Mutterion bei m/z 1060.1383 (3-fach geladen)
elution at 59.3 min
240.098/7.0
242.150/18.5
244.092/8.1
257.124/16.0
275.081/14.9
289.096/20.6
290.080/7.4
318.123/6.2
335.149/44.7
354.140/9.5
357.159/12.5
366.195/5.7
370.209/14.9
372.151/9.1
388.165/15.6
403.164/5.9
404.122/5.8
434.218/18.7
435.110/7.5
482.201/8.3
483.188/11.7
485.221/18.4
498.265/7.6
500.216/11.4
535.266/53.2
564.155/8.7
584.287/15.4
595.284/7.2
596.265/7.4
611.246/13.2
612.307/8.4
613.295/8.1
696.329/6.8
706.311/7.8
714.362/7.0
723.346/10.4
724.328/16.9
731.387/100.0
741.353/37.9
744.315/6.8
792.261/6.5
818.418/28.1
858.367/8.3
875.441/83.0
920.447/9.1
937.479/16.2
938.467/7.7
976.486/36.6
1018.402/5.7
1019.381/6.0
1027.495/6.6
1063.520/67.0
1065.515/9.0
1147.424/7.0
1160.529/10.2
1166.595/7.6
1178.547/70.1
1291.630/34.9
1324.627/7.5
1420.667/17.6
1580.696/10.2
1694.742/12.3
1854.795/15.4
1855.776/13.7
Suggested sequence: LQQQNEPVC[+57.0215]QVC[+57.0215]NC[+57.0215]ELDSTGSPVTVC[+57.0215]R (prob. 0.99)
Explained intensity: 86%
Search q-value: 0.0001
Ion assignments: 335.15 = y2 +C[+57.0215]R; 434.22 = y3 +V; 535.27 = y4 +T; 731.39 = y6 +PV; 366.20 = y6++; 818.42 = y7 +S; 875.44 = y8 +G; 976.49 = y9 +T; 1063.52 = y10 +S; 1178.55 = y11 +D; 1291.63 = y12 +L; 1420.67 = y13 +E; 1580.70 = y14 +C[+57.0215]; 1694.74 = y15 +N; 1854.80 = y16 +C[+57.0215]; 242.15 = b2 +LQ; 370.21 = b3 +Q; 498.27 = b4 +Q; 612.31 = b5 +N; 741.35 = b6 +E; 937.48 = b8 +PV; 1324.63 = b11 +C[+57.0215]QV; 318.12 = y2-NH3; 714.36 = y6-NH3; 1160.53 = y11-H2O; 595.28 = b5-NH3; 723.35 = b6-H2O; 724.33 = b6-NH3; 920.45 = b8-NH3; 244.09 = NE internal; 257.12 = QQ internal; 275.08 = C[+57.0215]N internal; 289.10 = C[+57.0215]Q internal; 290.08 = C[+57.0215]E internal; 354.14 = QNE-H2O internal; 357.16 = PVC[+57.0215] internal; 372.15 = QNE internal; 388.17 = VC[+57.0215]Q internal; 403.16 = C[+57.0215]EL internal; 404.12 = NC[+57.0215]E internal; 435.11 = C[+57.0215]NC[+57.0215] internal; 485.22 = PVC[+57.0215]Q internal; 564.16 = C[+57.0215]NC[+57.0215]E internal; 584.29 = PVC[+57.0215]QV internal; 744.32 = PVC[+57.0215]QVC[+57.0215] internal

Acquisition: Organism: Dreissena polymorpha. Proteins were cut into peptides with trypsin. Spectra from Q Exactive HF.